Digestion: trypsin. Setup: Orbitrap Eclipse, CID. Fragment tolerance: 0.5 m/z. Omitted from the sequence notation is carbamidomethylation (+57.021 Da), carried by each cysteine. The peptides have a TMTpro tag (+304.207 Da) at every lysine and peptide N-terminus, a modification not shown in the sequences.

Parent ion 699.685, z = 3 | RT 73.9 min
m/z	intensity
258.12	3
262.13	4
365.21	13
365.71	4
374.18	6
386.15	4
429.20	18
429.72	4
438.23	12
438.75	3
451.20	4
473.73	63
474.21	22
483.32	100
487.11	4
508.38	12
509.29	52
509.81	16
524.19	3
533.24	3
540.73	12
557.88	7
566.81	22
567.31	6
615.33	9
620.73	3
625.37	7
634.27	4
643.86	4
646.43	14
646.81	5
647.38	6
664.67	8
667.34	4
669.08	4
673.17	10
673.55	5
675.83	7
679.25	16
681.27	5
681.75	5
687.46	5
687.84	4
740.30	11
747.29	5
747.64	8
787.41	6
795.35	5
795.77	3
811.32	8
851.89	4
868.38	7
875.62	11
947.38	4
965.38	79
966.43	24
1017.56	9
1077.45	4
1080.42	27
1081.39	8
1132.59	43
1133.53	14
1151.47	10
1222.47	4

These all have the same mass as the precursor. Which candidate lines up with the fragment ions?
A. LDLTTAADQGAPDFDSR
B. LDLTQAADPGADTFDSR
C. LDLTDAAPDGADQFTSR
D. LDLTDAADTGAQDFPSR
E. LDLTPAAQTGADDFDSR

Answer: B, LDLTQAADPGADTFDSR.

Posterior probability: 99%
What each peak is:
262.13	y2
524.19	y4
625.37	y5
740.30	y6
811.32	y7
868.38	y8
965.38	y9
483.32	y9^2
1080.42	y10
540.73	y10^2
1151.47	y11
1222.47	y12
675.83	y13^2
533.24	b2
646.43	b3
747.29	b4
875.62	b5
438.23	b5^2
473.73	b6^2
1017.56	b7
509.29	b7^2
1132.59	b8
566.81	b8^2
615.33	b9^2
643.86	b10^2
679.25	b11^2
787.41	b13^2
947.38	y9-H2O
557.88	b8-H2O^2
851.89	b14-H2O^2
966.43	y9 iso1
1081.39	y10 iso1
1133.53	b8 iso1